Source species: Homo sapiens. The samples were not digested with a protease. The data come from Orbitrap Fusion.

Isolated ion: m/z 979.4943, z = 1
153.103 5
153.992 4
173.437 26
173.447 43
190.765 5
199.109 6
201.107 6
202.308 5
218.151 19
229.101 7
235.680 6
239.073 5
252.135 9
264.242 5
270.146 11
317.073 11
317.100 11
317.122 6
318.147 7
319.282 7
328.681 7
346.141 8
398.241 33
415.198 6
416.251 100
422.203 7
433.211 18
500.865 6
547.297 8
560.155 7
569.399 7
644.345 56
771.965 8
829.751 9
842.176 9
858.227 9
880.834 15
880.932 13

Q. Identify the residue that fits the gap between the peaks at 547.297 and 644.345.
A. The residue matching the gap of 97.048 is proline (P), residue mass 97.053.

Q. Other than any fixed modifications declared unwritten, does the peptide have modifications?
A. No.

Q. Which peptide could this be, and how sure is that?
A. ATYPMPTAK
Probability: 0.99

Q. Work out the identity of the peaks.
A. 218.151 y(2); 416.251 y(4); 547.297 y(5); 644.345 y(6); 433.211 b(4); 398.241 y(4)-H2O; 415.198 b(4)-H2O; 199.109 int. PT; 201.107 int. PM-CO; 229.101 int. PM; 252.135 int. PTA-H2O; 270.146 int. PTA